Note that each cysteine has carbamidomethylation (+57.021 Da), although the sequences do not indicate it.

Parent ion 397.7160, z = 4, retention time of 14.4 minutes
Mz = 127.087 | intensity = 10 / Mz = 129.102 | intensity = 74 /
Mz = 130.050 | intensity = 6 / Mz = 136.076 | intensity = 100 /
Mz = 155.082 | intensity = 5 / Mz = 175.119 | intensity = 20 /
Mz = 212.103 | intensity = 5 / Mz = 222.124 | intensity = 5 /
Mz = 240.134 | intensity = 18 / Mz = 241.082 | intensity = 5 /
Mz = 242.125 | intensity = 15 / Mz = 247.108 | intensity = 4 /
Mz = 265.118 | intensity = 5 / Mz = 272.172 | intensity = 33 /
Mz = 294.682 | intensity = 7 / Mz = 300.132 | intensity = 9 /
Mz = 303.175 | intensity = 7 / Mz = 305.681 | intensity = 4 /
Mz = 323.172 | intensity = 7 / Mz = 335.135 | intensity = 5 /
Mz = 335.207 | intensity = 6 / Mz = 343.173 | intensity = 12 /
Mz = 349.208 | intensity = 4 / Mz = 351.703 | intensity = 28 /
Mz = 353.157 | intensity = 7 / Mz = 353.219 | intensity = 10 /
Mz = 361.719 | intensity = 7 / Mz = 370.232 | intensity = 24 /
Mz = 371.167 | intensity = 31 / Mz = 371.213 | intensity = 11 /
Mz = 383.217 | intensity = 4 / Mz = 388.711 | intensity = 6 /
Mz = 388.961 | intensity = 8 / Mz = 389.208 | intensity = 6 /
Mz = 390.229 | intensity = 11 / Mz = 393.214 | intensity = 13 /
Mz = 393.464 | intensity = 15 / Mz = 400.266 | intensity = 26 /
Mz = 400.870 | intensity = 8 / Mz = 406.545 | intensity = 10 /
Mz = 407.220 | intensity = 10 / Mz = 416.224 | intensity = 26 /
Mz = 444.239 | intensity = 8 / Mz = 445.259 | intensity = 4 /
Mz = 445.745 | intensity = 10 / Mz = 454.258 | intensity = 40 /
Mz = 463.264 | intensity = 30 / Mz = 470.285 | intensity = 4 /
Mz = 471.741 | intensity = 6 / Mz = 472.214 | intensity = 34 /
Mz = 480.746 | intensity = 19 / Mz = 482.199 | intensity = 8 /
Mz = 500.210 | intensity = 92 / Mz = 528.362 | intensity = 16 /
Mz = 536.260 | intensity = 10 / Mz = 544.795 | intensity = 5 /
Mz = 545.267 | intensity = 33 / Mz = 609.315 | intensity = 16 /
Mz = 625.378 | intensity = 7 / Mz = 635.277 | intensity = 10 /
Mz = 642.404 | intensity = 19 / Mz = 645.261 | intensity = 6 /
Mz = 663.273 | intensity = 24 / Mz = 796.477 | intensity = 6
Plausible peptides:
1) EKLKEEENTVGRR | near certain, 99%
Elemental formula: C65H114N22O24; Error: -1.7 ppm; Explained intensity: 29%; Protein match: Fructosamine-3-kinase (FN3K, Q9H479)
Annotated peaks: y1 at 175.119, b2-H2O at 240.134, y5++ at 294.682, b5-H2O++ at 305.681, y6++ at 351.703, b3-H2O at 353.219, y3-H2O at 370.232, y3-NH3 at 371.213, precursor-H2O++++ at 393.214, precursor-H2O++++ iso1 at 393.464, b10+++ at 400.870, y10+++ at 406.545, y7-H2O++ at 407.220, y7++ at 416.224, y11+++ at 444.239, y4-NH3 at 470.285, y8-H2O++ at 471.741, y8++ at 480.746, y9-H2O++ at 536.260, y9++ at 545.267, y10++ at 609.315

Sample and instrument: This sample is of Homo sapiens origin. Recorded for this sample: clinical group: histologically normal; time: fetal; material: gut; extract: basic reversed-phase peptide fractionation; method: basic reversed-phase fractionation, LTQ Orbitrap Elite; fraction: 03. Digestion enzyme: trypsin. Fragmentation type: HCD.